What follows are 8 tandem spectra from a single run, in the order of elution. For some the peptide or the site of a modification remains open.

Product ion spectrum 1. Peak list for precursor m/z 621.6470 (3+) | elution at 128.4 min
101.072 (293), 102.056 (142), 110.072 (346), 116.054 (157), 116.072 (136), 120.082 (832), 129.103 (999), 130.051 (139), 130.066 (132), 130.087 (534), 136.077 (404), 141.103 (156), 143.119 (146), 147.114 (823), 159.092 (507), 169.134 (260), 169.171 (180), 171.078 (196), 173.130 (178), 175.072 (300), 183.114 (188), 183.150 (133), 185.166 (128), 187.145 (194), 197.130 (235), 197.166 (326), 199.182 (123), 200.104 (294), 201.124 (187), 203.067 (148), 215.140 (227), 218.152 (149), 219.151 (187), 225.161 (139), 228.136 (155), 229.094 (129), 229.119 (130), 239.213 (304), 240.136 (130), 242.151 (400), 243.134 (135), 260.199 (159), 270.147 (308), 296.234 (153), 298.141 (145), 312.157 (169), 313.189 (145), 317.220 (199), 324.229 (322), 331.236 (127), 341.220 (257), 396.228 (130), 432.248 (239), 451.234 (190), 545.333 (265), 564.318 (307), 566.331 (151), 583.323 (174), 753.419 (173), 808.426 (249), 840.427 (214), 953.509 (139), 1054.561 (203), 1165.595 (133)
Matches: {"DSITEKDLDNWIDAVK as its M+1 isotope": "90%"}
Molecular formula: C81H128N20O30
Identified fragments:
| m/z | ion |
|---|---|
| 102.06 | immonium E |
| 129.10 | y_1-H2O |
| 130.09 | y_1-NH3 |
| 147.11 | y_1 |
| 159.09 | immonium W |
| 175.07 | a_2 |
| 203.07 | b_2 |
| 298.14 | b_3-H2O |
| 317.22 | y_3 |
| 432.25 | y_4 |
| 545.33 | y_5 |

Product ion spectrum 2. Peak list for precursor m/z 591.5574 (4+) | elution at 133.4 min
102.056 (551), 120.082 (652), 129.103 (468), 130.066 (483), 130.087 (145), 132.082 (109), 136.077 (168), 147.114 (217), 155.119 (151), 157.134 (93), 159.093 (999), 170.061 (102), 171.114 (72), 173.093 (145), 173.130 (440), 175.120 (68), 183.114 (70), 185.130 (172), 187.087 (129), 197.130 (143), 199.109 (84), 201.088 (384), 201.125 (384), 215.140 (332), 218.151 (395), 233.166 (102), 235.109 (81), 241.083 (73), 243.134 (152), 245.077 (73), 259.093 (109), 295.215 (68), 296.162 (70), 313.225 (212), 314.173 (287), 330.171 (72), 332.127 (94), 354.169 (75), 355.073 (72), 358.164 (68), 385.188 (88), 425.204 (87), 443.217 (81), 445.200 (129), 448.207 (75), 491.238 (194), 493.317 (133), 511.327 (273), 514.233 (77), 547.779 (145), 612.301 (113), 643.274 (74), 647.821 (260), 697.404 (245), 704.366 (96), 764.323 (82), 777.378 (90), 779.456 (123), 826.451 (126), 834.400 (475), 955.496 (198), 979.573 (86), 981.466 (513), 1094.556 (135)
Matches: {"KLAPTWEELAEIFGSNKDDAK as its M+1 isotope": "99%"}
Molecular formula: C106H164N26O35
Identified fragments:
| m/z | ion |
|---|---|
| 102.06 | immonium E |
| 120.08 | immonium F |
| 129.10 | y_1-H2O |
| 130.09 | y_1-NH3 |
| 147.11 | y_1 |
| 157.13 | int(LA-CO) |
| 159.09 | immonium W |
| 171.11 | int(PT-CO) |
| 173.09 | int(AE-CO) |
| 185.13 | int(LA) |
| 197.13 | b_4-NH3(2+) |
| 199.11 | int(PT) |
| 201.09 | int(AE) |
| 201.13 | y_2-NH3 |
| 215.14 | int(EL-CO) |
| 218.15 | y_2 |
| 241.08 | int(EE-H2O) |
| 243.13 | int(EL) |
| 259.09 | int(EE) |
| 295.22 | b_3-H2O |
| 296.16 | int(ELA-H2O) |
| 313.23 | b_3 |
| 314.17 | int(ELA) |
| 385.19 | int(PTW) |
| 443.22 | int(EELA) |
| 448.21 | y_4 |
| 491.24 | y_9(2+) |
| 493.32 | b_5-H2O |
| 511.33 | b_5 |
| 514.23 | int(PTWE) |
| 547.78 | y_10(2+) |
| 612.30 | y_11(2+) |
| 643.27 | int(PTWEE) |
| 647.82 | y_12(2+) |
| 697.40 | b_6 |
| 704.37 | y_13(2+) |
| 777.38 | y_7 |
| 826.45 | b_7 |
| 834.40 | y_8 |
| 955.50 | b_8 |
| 981.47 | y_9 |
| 1094.56 | y_10 |

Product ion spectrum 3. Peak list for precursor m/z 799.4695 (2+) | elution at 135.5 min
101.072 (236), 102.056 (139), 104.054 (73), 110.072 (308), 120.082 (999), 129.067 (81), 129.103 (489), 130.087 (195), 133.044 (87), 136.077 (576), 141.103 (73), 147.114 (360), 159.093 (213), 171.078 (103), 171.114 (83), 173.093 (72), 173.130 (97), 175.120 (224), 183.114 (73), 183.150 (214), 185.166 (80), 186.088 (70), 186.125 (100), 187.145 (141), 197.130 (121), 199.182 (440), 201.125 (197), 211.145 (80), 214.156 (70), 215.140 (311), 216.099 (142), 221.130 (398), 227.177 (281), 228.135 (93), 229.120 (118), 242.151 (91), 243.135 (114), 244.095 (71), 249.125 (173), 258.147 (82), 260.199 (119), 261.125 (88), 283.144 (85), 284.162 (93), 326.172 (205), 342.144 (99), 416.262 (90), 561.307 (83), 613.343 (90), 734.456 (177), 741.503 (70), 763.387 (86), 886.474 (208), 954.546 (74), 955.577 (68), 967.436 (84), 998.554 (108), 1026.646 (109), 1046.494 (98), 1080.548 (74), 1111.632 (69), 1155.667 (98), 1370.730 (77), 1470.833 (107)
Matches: {"LIATSLTYPYITLK as its M+1 isotope": "65%"}
Identified fragments:
| m/z | ion |
|---|---|
| 129.10 | y_1-H2O |
| 130.09 | y_1-NH3 |
| 136.08 | immonium Y |
| 147.11 | y_1 |
| 199.18 | a_2 |
| 227.18 | b_2 |
| 260.20 | y_2 |
| 734.46 | y_6 |
| 998.55 | y_8 |
| 1111.63 | y_9 |
| 1370.73 | y_12 |

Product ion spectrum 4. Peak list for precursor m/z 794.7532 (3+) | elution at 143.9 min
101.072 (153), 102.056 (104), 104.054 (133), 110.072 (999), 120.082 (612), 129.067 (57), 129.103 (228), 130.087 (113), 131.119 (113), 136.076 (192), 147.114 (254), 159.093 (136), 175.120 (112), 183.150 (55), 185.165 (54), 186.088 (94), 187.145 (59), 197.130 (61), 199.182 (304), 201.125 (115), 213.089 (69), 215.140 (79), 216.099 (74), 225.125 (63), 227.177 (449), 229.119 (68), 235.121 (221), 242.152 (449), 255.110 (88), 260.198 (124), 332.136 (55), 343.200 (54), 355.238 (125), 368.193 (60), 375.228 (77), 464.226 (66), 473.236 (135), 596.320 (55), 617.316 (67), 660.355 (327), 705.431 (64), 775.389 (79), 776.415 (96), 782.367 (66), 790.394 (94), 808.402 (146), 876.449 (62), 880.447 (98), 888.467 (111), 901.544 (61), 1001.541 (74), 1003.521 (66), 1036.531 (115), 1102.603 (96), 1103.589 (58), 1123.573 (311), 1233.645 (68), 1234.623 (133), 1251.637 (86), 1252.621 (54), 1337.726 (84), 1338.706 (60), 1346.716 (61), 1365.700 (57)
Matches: {"HPDFTPIHVNEFEIGQFLLK as its M+1 isotope": "90%"}
Molecular formula: C113H165N27O30
Identified fragments:
| m/z | ion |
|---|---|
| 101.07 | immonium Q |
| 102.06 | immonium E |
| 110.07 | immonium H |
| 120.08 | immonium F |
| 129.10 | y_1-H2O |
| 130.09 | y_1-NH3 |
| 147.11 | y_1 |
| 187.15 | y_3(2+) |
| 235.12 | b_2 |
| 260.20 | y_2 |
| 332.14 | b_3-H2O |
| 464.23 | b_8-H2O(2+) |
| 473.24 | b_8(2+) |
| 660.36 | y_11-H2O(2+) |
| 705.43 | y_6 |
| 782.37 | b_13(2+) |
| 790.39 | b_7-H2O |
| 808.40 | b_7 |
| 1337.73 | y_11 |

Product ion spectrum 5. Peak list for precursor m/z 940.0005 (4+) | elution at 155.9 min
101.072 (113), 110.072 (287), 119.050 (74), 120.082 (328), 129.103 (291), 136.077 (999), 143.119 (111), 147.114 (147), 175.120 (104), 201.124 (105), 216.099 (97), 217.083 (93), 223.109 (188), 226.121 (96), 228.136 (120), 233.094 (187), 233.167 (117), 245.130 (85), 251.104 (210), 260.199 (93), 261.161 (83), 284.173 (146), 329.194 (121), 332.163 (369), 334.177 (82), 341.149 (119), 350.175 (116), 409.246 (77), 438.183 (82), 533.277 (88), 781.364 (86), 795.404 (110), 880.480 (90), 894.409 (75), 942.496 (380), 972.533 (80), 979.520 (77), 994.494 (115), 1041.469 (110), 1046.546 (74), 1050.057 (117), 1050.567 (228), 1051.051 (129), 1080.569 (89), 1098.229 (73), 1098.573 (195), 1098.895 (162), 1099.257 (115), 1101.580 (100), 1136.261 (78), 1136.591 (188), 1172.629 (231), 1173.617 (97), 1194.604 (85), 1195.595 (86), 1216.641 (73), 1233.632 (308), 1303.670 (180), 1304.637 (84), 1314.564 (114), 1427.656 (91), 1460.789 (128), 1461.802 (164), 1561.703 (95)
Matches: {"YSVLSLIDGAHGIGC(+57.02)IPQDLGNLKPDFYVTNLHK as its M+2 isotope": "45%", "YSVLSLIDGAHGIGC(+57.02)IPQDLGN(+0.98)LKPDFYVTNLHK as its M+1 isotope": "15%"}
Either deamidation, or the instrument picked a heavier isotope.
Identified fragments (top candidate):
| m/z | ion |
|---|---|
| 101.07 | immonium Q |
| 110.07 | immonium H |
| 120.08 | immonium F |
| 129.10 | y_1-H2O |
| 136.08 | immonium Y |
| 147.11 | y_1 |
| 201.12 | int(LS) |
| 216.10 | int(TN) |
| 223.11 | a_2 |
| 226.12 | int(PQ) |
| 228.14 | int(NL) |
| 233.09 | b_2-H2O |
| 251.10 | b_2 |
| 284.17 | y_2 |
| 332.16 | b_3-H2O |
| 341.15 | int(PQD) |
| 350.18 | b_3 |
| 1046.55 | b_20-H2O(2+) |
| 1050.06 | y_18(2+) |
| 1050.57 | y_18(2+) iso1 |
| 1098.23 | y_30(3+) |
| 1136.59 | y_9 |
| 1233.63 | y_10 |

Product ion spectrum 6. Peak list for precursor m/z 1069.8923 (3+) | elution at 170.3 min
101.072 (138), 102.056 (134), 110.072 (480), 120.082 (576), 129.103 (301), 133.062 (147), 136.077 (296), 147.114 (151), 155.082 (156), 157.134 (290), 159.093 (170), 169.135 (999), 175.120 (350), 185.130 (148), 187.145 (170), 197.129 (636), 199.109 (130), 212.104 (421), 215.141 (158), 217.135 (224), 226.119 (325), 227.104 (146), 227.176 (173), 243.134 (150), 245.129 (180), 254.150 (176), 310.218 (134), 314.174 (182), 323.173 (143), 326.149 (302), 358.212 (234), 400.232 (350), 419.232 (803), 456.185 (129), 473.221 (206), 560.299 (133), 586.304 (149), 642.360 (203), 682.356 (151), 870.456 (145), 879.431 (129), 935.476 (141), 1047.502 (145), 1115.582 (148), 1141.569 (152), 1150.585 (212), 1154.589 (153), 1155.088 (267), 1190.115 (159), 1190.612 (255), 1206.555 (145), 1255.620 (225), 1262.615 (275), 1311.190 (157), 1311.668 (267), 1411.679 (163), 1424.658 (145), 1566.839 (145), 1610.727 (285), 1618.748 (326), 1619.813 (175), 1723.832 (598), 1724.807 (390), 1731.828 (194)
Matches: {"FPNNLLEAPQLTHLNLEMNFLDEIPQR as its M+1 isotope": "60%", "FPNNLLEAPQLTHLN(+0.98)LEMNFLDEIPQR": "25%"}
Either deamidation, or the instrument picked a heavier isotope.
Identified fragments (top candidate):
| m/z | ion |
|---|---|
| 101.07 | immonium Q |
| 102.06 | immonium E |
| 110.07 | immonium H |
| 120.08 | immonium F |
| 175.12 | y_1 |
| 217.14 | a_2 |
| 245.13 | b_2 |
| 314.17 | int(LEA) |
| 326.15 | int(PNN) |
| 400.23 | y_3 |
| 456.19 | b_4-NH3 |
| 473.22 | b_4 |
| 586.30 | b_5 |
| 642.36 | y_5 |
| 682.36 | b_6-NH3 |
| 870.46 | y_7 |
| 1154.59 | y_19(2+) |
| 1155.09 | y_19(2+) iso1 |
| 1190.12 | y_20(2+) |
| 1190.61 | y_20(2+) iso1 |
| 1262.62 | y_10 |
| 1311.19 | y_22(2+) |

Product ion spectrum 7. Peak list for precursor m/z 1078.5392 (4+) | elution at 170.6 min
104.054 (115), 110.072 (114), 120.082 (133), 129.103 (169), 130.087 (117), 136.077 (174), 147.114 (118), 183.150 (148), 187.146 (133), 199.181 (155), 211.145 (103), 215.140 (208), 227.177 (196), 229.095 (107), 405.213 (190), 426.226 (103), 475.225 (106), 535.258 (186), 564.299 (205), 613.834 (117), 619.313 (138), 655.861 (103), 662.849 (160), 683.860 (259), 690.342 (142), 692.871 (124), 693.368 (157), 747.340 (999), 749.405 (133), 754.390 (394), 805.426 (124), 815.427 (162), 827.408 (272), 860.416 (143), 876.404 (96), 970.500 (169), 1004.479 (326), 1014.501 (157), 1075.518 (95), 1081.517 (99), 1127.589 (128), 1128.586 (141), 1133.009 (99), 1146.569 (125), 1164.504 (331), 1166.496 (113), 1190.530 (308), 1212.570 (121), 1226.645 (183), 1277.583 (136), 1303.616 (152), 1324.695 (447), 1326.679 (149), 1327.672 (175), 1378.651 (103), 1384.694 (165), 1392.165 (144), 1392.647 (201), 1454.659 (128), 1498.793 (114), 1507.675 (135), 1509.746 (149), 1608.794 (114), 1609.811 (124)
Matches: {"ILDNYEQQADILLNNMELNNNEVVNAPSSLIHAVDGSNK as its M+2 isotope": "70%", "ILDNYEQQADILLNNMELNNNEVVN(+0.98)APSSLIHAVDGSNK as its M+1 isotope": "10%"}
Either deamidation, or the instrument picked a heavier isotope.
Identified fragments (top candidate):
| m/z | ion |
|---|---|
| 104.05 | immonium M |
| 110.07 | immonium H |
| 129.10 | y_1-H2O |
| 130.09 | y_1-NH3 |
| 136.08 | immonium Y |
| 147.11 | y_1 |
| 199.18 | a_2 |
| 227.18 | b_2 |
| 405.21 | y_4 |
| 619.31 | b_5 |
| 662.85 | y_13(2+) |
| 690.34 | y_7 |
| 827.41 | y_8 |
| 876.40 | b_7 |
| 1004.48 | b_8 |
| 1075.52 | b_9 |
| 1081.52 | y_21-NH3(2+) |
| 1146.57 | y_22(2+) |
| 1190.53 | b_10 |
| 1303.62 | b_11 |
| 1324.70 | y_13 |
| 1509.75 | y_15 |
| 1608.79 | y_30-H2O(2+) |

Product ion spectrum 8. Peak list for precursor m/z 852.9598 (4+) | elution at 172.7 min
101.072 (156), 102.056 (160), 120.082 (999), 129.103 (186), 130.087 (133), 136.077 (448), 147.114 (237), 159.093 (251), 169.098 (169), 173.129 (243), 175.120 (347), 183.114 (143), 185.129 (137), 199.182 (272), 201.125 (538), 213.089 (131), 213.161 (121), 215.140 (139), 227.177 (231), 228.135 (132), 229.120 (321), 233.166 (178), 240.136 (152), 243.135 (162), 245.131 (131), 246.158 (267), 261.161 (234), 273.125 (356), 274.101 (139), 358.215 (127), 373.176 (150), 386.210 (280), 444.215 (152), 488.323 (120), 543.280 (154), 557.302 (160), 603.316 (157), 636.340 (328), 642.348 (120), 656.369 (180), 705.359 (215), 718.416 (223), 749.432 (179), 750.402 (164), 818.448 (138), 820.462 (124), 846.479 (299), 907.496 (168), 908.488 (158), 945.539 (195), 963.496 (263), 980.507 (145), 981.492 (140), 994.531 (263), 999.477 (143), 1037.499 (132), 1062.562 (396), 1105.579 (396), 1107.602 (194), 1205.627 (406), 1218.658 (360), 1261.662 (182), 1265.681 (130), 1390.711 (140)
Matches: {"LLDAQEQNSLIEEDIFIAVSALSSAIGGDFIK as its M+2 isotope": "90%"}
Molecular formula: C152H244N36O52
Identified fragments:
| m/z | ion |
|---|---|
| 101.07 | immonium Q |
| 102.06 | immonium E |
| 120.08 | immonium F |
| 129.10 | y_1-H2O |
| 130.09 | y_1-NH3 |
| 147.11 | y_1 |
| 199.18 | a_2 |
| 227.18 | b_2 |
| 228.14 | int(IGG) |
| 636.34 | y_6 |
| 749.43 | y_7 |
| 820.46 | y_8 |
| 907.50 | y_9 |
| 994.53 | y_10 |
| 999.48 | b_9 |
| 1107.60 | y_11 |
| 1265.68 | y_13 |

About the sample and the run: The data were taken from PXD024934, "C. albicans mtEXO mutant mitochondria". Taxonomy: Candida albicans. Sample conditions: material: isolated mitochondria; extract: FASP trypsin digest. The proteins underwent trypsin digestion. The spectra come from LTQ Orbitrap Elite, and fragmentation was by HCD.